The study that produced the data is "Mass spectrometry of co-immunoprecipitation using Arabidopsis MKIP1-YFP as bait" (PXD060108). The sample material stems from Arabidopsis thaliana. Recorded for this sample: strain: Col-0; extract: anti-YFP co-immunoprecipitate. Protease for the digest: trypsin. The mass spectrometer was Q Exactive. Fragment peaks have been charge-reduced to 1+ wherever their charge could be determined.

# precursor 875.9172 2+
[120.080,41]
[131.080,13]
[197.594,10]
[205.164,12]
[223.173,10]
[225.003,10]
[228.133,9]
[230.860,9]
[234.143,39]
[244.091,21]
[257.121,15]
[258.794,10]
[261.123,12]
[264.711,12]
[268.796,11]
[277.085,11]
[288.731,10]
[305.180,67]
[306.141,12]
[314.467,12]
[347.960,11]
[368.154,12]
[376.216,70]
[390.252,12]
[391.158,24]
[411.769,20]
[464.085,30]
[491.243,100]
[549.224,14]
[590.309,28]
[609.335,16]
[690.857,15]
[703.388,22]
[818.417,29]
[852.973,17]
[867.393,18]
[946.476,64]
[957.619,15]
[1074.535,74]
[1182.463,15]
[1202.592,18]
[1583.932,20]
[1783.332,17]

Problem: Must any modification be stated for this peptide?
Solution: No modifications to list.

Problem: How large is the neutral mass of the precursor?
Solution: 1749.820 Da, where the mass equals 2 times (m/z − 1.00728).

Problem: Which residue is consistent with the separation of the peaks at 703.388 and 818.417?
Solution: Gap 115.029: aspartate (D), residue mass 115.027.

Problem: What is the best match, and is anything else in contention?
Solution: SAFDQQQQDLVDAASK (near certain)

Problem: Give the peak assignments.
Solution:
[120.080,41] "Imm-F"
[131.080,13] "a2"
[197.594,10] "?"
[205.164,12] "?"
[223.173,10] "?"
[225.003,10] "?"
[228.133,9] "?"
[230.860,9] "?"
[234.143,39] "y2"
[244.091,21] "DQ internal"
[257.121,15] "QQ internal"
[258.794,10] "?"
[261.123,12] "?"
[264.711,12] "?"
[268.796,11] "?"
[277.085,11] "?"
[288.731,10] "?"
[305.180,67] "y3"
[306.141,12] "b3"
[314.467,12] "?"
[347.960,11] "?"
[368.154,12] "?"
[376.216,70] "y4"
[390.252,12] "?"
[391.158,24] "FDQ internal"
[411.769,20] "?"
[464.085,30] "?"
[491.243,100] "y5"
[549.224,14] "b5"
[590.309,28] "y6"
[609.335,16] "?"
[690.857,15] "?"
[703.388,22] "y7"
[818.417,29] "y8"
[852.973,17] "?"
[867.393,18] "parent-17(2+)"
[946.476,64] "y9"
[957.619,15] "?"
[1074.535,74] "y10"
[1182.463,15] "?"
[1202.592,18] "y11"
[1583.932,20] "?"
[1783.332,17] "?"

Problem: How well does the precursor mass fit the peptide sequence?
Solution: By calculation the m/z is 875.9158, which means an error of +1.6 ppm.

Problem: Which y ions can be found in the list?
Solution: y2, y3, y4, y5, y6, y7, y8, y9, y10 and y11.